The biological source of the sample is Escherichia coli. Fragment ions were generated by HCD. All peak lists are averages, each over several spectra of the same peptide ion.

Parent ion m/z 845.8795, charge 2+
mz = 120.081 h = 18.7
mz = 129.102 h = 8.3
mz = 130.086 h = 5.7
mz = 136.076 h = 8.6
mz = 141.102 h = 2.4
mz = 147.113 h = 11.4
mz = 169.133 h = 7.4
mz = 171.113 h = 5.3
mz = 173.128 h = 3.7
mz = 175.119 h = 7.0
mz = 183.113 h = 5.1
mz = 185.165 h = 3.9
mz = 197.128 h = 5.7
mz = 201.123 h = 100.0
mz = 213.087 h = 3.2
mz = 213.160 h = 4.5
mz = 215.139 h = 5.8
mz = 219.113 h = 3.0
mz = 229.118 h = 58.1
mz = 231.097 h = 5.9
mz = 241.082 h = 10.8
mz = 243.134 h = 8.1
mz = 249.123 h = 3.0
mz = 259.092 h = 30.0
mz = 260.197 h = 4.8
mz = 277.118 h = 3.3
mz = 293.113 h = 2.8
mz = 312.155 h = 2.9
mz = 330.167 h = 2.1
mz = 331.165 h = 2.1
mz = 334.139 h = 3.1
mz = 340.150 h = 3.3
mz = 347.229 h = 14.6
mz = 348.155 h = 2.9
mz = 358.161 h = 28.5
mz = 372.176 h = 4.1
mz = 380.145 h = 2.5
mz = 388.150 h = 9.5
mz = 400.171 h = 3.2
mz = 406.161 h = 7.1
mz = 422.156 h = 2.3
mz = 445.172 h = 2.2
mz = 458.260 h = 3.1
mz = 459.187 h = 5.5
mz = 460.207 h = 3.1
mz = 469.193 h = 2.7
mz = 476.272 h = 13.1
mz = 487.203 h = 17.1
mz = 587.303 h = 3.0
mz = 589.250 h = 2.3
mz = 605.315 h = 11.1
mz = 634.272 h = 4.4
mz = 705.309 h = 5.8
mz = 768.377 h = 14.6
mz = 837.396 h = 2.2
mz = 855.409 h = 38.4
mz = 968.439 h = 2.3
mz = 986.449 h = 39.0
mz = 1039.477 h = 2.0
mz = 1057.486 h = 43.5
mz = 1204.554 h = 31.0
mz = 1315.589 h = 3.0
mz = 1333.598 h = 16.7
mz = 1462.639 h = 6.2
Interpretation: DLEEFAMSYEESLK
ID confidence: 0.99
PTMs: none
Chemical formula: C74H111N15O28S
Bonds covered: 12 of 13
From protein: Uncharacterized protein YbeL (ybeL, P0AAT9)
Location: 58-71
Peak labels: immonium F = 120.081 | y1-H2O = 129.102 | y1-NH3 = 130.086 | immonium Y = 136.076 | y1 = 147.113 | a2 = 201.123 | int LE-CO = 215.139 | int FA = 219.113 | b2 = 229.118 | int EE-CO = 231.097 | int EE-H2O = 241.082 | int LE = 243.134 | int EF-CO = 249.123 | int EE = 259.092 | y2 = 260.197 | int EF = 277.118 | int YE = 293.113 | a3 = 330.167 | b3-H2O = 340.150 | y3 = 347.229 | int EFA = 348.155 | b3 = 358.161 | int LEE = 372.176 | int SYE = 380.145 | int EEF-H2O = 388.150 | int EEF = 406.161 | int YEE = 422.156 | y4-H2O = 458.260 | b4-H2O = 469.193 | y4 = 476.272 | b4 = 487.203 | y5-H2O = 587.303 | y5 = 605.315 | b5 = 634.272 | b6 = 705.309 | y6 = 768.377 | y7 = 855.409 | y8-H2O = 968.439 | y8 = 986.449 | y9-H2O = 1039.477 | y9 = 1057.486 | y10 = 1204.554 | y11-H2O = 1315.589 | y11 = 1333.598 | y12 = 1462.639